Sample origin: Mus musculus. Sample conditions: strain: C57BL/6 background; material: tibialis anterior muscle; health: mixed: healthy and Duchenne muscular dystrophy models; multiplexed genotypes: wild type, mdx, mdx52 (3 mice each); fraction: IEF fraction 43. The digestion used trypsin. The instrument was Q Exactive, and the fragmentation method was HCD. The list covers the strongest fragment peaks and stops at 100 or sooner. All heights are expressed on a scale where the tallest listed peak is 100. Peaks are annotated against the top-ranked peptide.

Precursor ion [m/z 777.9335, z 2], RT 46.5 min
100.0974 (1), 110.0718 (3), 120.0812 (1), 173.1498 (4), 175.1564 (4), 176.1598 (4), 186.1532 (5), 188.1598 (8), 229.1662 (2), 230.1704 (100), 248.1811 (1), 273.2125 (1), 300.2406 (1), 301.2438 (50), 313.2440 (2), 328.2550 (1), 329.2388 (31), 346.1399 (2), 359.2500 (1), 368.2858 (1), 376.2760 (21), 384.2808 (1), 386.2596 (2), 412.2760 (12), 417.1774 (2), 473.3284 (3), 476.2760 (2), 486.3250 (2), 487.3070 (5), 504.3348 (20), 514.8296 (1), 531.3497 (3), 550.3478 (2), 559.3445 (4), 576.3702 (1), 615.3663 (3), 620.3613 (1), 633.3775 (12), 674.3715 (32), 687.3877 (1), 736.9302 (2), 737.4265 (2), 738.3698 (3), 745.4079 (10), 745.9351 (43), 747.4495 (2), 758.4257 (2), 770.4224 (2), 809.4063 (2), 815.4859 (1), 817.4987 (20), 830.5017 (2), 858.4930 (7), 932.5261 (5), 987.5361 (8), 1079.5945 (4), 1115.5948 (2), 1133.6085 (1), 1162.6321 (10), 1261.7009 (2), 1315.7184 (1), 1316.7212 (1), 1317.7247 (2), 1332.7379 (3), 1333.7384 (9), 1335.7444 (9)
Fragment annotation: y(1) = 376.2760, y(2) = 504.3348, y(3) = 633.3775, y(5) = 817.4987, y(6) = 932.5261, y(7) = 1079.5945, b(1) = 329.2388, b(2) = 476.2760, b(4) = 738.3698, b(5) = 809.4063, y(1)-17 = 359.2500, y(2)-18 = 486.3250, y(2)-17 = 487.3070, y(3)-18 = 615.3663, y(8)-64 = 1162.6321, b(2)-64 = 412.2760, b(3)-64 = 559.3445, b(4)-64 = 674.3715, b(5)-64 = 745.4079, b(6)-64 = 858.4930, b(7)-64 = 987.5361, b(8)-64 = 1115.5948, a(1) = 301.2438, prec-64^2+ = 745.9351, immonium F = 120.0812, intact tag = 230.1704
Interpretation: (tmt)-VM(ox)FDALEQK(tmt)
Probability: 99%
Modifications: a TMT 6/10/11-plex tag on the N-terminus, oxidation on M2 and a TMT 6/10/11-plex tag on K9; Elemental formula: C64[13C]8H117N13[15N]2O20S; Calculated mass: 1553.8529 Da; Error: -0.3 ppm; From protein: Ubiquitin carboxyl-terminal hydrolase 47 (Usp47, Q8BY87); Species: Mus musculus; Precursor neutral mass: 1553.852 Da; Order taken from the database: none